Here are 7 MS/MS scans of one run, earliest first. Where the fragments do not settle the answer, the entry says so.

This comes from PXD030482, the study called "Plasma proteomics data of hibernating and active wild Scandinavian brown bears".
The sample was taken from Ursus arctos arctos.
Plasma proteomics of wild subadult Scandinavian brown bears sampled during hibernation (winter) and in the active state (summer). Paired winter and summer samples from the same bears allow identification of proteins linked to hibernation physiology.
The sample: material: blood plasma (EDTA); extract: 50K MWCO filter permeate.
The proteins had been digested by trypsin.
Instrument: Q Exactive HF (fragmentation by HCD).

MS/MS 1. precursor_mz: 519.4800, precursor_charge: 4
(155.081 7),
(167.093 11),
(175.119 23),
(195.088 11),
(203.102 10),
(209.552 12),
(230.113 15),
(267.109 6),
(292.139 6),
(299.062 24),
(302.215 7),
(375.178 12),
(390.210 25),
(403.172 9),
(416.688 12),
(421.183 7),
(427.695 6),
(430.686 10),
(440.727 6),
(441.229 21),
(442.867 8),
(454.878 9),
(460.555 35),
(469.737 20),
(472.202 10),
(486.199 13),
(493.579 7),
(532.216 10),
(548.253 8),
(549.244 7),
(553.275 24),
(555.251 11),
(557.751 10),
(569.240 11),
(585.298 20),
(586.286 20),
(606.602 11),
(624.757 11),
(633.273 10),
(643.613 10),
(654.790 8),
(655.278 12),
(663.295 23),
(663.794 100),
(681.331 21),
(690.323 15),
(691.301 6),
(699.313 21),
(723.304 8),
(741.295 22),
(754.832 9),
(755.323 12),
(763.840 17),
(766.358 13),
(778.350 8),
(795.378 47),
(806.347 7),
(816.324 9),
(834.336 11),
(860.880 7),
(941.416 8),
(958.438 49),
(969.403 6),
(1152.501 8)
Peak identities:
175.119	y1 +R
390.210	y3 +SQ
553.275	y4 +Y
681.331	y5 +Q
795.378	y6 +N
958.438	y7 +Y
548.253	y8++ +H
699.313	y12++
763.840	y13++ +E
555.251	y14+++ +H
860.880	y15++ +G
606.602	y16+++ +P
549.244	b6
778.350	y6-NH3
941.416	y7-NH3
754.832	y13-H2O++
755.323	y13-NH3++
834.336	b16-H2O++
230.113	a3
292.139	internal PGH
421.183	internal EPGH
569.240	internal YNQY
ID: GAEPGHEGSTGHYNQYSQR, 99%
Elemental formula: C86H123N29O32 | Cleavages seen: 12 of 18 | Neutral mass: 2073.891 Da | Specificity: one end was not made by the enzyme | Order not fixed by the main ion series: G1-E3, G8-G11, S17-Q18

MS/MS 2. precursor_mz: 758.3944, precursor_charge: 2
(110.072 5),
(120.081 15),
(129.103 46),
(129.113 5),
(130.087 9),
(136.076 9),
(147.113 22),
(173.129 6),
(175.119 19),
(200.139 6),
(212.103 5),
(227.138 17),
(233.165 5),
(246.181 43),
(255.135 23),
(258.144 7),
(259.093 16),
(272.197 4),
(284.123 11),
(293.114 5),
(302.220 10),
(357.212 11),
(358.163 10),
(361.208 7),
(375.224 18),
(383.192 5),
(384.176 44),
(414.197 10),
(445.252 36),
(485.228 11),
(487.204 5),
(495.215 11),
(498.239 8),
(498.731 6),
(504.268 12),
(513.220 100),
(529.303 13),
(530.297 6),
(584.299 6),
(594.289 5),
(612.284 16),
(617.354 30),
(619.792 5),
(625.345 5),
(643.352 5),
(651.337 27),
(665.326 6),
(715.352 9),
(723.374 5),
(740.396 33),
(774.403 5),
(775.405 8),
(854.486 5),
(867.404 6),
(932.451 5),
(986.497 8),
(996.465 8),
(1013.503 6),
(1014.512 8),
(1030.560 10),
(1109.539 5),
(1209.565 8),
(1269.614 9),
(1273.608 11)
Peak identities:
147.113	y1 +K
246.181	y2 +V
361.208	y3 +D
529.303	y5 +PA
643.352	y6 +N
740.396	y7 +P
1013.503	y9 +C(+57.02)L
1273.608	y11 +MQ(+0.98)
986.497	b8
1269.614	b11 +PAD
129.103	y1-H2O
130.087	y1-NH3
625.345	y6-H2O
723.374	y7-NH3
996.465	y9-NH3
485.228	b8-NH3++
383.192	internal PADV
594.289	internal PNPADV
1014.512	y9 13C
ID: KIMQ(+0.98)C(+57.02)LPNPADVK picked at isotope +1, 80%; or KIMQC(+57.02)LPNPADVK picked at isotope +2, 5%
Neutral mass: 1514.774 Da (M+1 peak)

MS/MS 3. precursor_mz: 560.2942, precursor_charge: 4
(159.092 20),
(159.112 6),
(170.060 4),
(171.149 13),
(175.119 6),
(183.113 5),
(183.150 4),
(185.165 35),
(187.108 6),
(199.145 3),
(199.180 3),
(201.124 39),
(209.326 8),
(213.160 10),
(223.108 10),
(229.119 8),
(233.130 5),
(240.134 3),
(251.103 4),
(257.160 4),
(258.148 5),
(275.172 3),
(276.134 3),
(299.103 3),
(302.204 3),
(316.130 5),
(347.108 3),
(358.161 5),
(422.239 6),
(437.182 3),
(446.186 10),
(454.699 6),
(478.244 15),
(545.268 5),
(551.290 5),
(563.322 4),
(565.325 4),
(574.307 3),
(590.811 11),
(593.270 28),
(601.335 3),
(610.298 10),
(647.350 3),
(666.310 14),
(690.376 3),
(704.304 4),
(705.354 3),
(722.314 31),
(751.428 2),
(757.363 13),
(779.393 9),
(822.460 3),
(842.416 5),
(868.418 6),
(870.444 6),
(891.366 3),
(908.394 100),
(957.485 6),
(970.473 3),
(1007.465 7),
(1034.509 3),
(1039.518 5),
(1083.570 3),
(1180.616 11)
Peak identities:
275.172	y2 +QK
422.239	y3 +F
666.310	y5 +DE
779.393	y6 +L
1039.518	y8 +PY
229.119	b2 +DL
358.161	b3 +E
257.160	y2-H2O
258.148	y2-NH3
1180.616	b10-NH3
590.811	b10-NH3++
201.124	a2
ID: DLEEVKQKVQPYLDEFQK picked at isotope +2, 98%
Elemental formula: C101H158N24O33 | Cleavages seen: 7 of 17 | Neutral mass: 2237.148 Da (M+2 peak) | Order not fixed by the main ion series: D1-L2, E4-Q10, P11-Y12, D14-E15, Q17-K18

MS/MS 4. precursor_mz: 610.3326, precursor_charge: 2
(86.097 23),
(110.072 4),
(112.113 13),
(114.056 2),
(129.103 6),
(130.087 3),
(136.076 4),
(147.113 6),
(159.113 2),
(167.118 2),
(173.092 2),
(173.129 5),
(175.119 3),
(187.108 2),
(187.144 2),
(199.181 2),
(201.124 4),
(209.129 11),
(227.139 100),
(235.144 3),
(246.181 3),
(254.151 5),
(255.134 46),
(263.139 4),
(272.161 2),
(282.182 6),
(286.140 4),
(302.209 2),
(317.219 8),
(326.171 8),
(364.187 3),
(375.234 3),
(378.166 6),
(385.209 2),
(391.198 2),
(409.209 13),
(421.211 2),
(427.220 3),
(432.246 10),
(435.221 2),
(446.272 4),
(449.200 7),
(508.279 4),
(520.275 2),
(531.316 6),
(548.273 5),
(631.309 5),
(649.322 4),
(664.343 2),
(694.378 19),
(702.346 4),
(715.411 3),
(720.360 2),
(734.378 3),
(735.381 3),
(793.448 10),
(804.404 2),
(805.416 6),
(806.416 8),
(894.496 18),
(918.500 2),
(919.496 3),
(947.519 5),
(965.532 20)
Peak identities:
147.113	y1 +K
246.181	y2 +V
317.219	y3 +A
432.246	y4 +D
531.316	y5 +V
694.378	y6 +Y
793.448	y7 +V
894.496	y8 +T
965.532	y9 +A
255.134	b2 +(+26.02)-DL
326.171	b3 +A
427.220	b4 +T
129.103	y1-H2O
130.087	y1-NH3
947.519	y9-H2O
409.209	b4-H2O
508.279	b5-H2O
114.056	a1
227.139	a2
173.092	internal AT
173.129	internal TV-CO
201.124	internal TV
235.144	internal VY-CO
254.151	internal ATV-H2O
263.139	internal VY
272.161	internal ATV
286.140	internal VDA
364.187	internal TVY
378.166	internal YVD
385.209	internal VDAV
449.200	internal YVDA
86.097	imm L/I
136.076	imm Y
ID: (+26.02)-DLATVYVDAVK, 80%
Neutral mass: 1218.651 Da

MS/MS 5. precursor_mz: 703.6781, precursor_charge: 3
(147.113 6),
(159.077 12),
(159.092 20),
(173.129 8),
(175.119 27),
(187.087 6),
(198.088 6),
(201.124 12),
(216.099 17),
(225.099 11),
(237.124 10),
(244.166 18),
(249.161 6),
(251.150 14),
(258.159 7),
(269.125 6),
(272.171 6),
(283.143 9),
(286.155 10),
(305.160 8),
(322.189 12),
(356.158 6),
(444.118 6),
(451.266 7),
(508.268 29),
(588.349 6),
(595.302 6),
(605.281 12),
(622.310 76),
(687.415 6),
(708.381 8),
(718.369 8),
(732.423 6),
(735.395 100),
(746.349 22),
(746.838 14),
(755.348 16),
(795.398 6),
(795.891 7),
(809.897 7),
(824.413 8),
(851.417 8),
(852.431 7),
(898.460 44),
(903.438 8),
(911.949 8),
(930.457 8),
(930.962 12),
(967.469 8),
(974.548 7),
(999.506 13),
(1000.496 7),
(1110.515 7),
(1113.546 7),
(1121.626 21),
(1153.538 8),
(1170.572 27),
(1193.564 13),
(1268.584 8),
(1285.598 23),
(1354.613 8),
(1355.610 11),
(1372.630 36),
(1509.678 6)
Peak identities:
175.119	y1 +R
322.189	y2 +F
508.268	y3 +W
595.302	y4 +S
708.381	y5 +L
1000.496	y7 +T(+27.99)Y
1285.598	y10 +NGN
1372.630	y11 +S
1509.678	y12 +H
755.348	y12++
911.949	y15++ +SLL
159.077	b2 +AS
305.160	y2-NH3
1153.538	y9-H2O
1354.613	y11-H2O
1355.610	y11-NH3
746.349	y12-H2O++
746.838	y12-NH3++
903.438	y15-NH3++
967.469	y16-NH3++
269.125	b3-H2O
356.158	b4-H2O
451.266	internal SLLH
159.092	imm W
ID: ASQSLLHSNGNT(+27.99)YLSWFR, 80%
Neutral mass: 2108.012 Da

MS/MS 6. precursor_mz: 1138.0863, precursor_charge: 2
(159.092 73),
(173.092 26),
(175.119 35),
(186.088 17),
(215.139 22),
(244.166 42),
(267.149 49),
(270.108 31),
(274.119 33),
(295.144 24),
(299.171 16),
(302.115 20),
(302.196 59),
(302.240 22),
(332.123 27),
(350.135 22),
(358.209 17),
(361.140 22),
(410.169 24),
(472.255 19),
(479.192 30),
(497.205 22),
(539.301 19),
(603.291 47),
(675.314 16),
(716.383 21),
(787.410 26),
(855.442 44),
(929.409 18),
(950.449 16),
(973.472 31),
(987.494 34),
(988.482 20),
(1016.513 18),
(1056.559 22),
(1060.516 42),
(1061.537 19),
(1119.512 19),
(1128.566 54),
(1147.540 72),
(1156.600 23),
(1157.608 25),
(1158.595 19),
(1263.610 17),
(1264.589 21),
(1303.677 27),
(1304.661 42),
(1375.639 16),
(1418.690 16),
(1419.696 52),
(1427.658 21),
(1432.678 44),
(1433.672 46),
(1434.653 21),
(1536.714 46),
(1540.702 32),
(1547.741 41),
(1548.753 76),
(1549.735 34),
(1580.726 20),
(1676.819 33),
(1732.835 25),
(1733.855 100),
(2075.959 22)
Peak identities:
175.119	y1 +R
1156.600	y10
1303.677	y11 +F
1547.741	y13 +ED
1732.835	y15 +GK
855.442	b8
1418.690	b13
215.139	a2
1128.566	parent-NH3++
1157.608	y10 13C
1419.696	b13 13C
1548.753	y13 13C
ID: ELANLGKEDFTSLSMVLYSR picked at isotope +2, 85%
Elemental formula: C100H161N25O33S | Cleavages seen: 7 of 19 | Protein match: Vitamin D-binding protein (GC, A0A452TH18) | Neutral mass: 2274.158 Da (M+2 peak) | Order not fixed by the main ion series: E1-L5, G6-K7, T11-L13, S14-S19

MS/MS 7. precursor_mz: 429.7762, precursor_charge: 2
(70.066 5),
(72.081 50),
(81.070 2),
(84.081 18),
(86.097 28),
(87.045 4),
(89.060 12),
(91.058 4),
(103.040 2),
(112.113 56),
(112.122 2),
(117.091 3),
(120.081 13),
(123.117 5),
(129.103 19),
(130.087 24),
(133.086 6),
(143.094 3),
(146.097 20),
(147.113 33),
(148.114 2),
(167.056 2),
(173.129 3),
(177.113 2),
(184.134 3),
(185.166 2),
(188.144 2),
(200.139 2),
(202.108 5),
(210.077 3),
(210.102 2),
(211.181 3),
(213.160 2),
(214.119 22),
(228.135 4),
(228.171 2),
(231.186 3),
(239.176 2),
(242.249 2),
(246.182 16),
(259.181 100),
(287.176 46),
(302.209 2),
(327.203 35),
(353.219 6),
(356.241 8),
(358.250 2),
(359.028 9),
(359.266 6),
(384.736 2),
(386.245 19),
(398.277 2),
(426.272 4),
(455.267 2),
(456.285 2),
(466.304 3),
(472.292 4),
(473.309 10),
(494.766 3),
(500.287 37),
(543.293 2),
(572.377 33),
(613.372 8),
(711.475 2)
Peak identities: nothing assigned
ID: unassigned
Neutral mass: 857.538 Da